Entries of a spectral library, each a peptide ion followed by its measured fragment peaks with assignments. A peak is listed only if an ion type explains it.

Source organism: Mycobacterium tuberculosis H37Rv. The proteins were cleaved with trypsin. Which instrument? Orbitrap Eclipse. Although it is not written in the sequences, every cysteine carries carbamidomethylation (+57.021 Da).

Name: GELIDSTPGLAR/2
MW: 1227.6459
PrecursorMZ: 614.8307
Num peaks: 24
158.09 2 y1-NH3
159.08 11 a2
175.12 14 y1
187.07 24 b2
199.18 19 int LI-CO
201.12 2 int ID-CO
215.14 3 int EL-CO
227.18 5 int LI
229.12 3 int ID
243.13 4 int EL
246.16 3 y2
272.16 4 a3
300.16 33 b3
342.20 5 int LID
416.26 5 y4
496.29 5 y5-NH3
513.32 37 y5
596.35 5 y6-H2O
701.40 46 y7
798.41 4 y8-H2O
816.42 100 y8
911.50 2 y9-H2O
929.51 34 y9
1042.59 6 y10
Confidence: very strong, 99%

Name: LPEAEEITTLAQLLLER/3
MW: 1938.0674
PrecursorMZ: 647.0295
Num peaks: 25
175.12 39 y1
200.10 14 int AQ
211.14 7 b2
227.10 17 int PE
227.18 7 int LL
298.14 9 int PEA
304.16 23 y2
313.19 8 int LAQ
377.24 19 y6-H2O++
417.25 52 y3
443.21 26 int AEEI
530.33 96 y4
556.23 24 int PEAEE
641.32 10 a6
643.42 88 y5
669.31 67 b6
754.45 15 y6-NH3
771.47 85 y6
782.39 33 b7
842.51 100 y7
865.43 20 b8-H2O
883.44 15 b8
955.60 18 y8
966.48 44 b9-H2O
1056.64 14 y9
Confidence: very strong, 99%

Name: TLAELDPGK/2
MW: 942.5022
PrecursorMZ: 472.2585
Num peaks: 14
129.10 13 y1-H2O
130.09 10 y1-NH3
147.11 15 y1
187.11 6 y2-NH3
187.14 100 a2
197.13 8 b2-H2O
204.13 10 y2
215.14 29 b2
283.18 6 y3-H2O
301.19 82 y3
416.21 5 y4
529.29 8 y5
658.34 7 y6
729.38 37 y7
Confidence: very strong, 99%

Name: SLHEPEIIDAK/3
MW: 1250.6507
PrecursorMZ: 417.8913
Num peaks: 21
110.07 43 immonium H
129.10 80 y1-H2O
130.09 30 y1-NH3
147.11 60 y1
173.13 80 a2
183.11 10 b2-H2O
200.14 17 y2-H2O
201.12 21 b2
218.15 100 y2
282.64 10 b5++
315.17 13 y3-H2O
320.17 19 b3-H2O
333.18 66 y3
338.18 59 b3
446.26 52 y4
449.21 14 b4-H2O
467.23 68 b4
493.20 12 int HEPE
559.34 11 y5
564.28 10 b5
693.32 21 b6
Confidence: very strong, 99%